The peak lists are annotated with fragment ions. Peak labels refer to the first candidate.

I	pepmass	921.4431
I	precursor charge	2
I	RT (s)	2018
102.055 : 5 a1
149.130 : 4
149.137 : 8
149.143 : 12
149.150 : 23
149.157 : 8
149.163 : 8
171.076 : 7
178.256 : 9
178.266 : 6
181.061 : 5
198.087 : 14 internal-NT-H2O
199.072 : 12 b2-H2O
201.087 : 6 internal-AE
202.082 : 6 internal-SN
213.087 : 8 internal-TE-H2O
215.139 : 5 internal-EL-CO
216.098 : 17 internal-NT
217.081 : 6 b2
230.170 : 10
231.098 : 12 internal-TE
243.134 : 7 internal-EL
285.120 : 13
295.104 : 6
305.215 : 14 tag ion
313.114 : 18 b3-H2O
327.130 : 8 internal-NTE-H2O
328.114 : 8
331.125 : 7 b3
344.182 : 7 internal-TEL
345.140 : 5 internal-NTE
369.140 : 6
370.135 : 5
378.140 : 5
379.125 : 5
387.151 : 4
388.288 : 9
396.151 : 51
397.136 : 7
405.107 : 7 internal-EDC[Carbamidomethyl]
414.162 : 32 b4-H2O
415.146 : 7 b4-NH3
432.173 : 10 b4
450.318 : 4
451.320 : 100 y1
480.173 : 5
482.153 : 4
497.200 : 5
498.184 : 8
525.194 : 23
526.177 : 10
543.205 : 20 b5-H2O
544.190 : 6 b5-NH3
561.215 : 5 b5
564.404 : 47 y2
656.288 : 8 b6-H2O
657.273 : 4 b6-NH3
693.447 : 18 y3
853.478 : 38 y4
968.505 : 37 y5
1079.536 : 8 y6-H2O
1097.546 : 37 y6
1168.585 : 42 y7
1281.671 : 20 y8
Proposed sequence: ESNTELAEDC[Carbamidomethyl]EIK[TMTpro]
Confidence in the match: very high, 99%
Modified residues: carbamidomethylation on C10 and a TMTpro tag on K13
Calculated monoisotopic mass: 1840.8685 Da
Intensity explained: 68%
Bonds covered: 11 of 12
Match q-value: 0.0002
Protein match: Kininogen-1 (Kng1, O08677)
Position in protein: 330-342
Neutral mass: 1840.872 Da
Order not fixed by the main ion series: E1-S2

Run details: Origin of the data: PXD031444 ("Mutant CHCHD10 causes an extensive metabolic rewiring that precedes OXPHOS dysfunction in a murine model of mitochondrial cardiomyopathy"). The sample is from Mus musculus. Protease: trypsin. For these measurements the instrument was Orbitrap Fusion Lumos and fragmentation was done by HCD.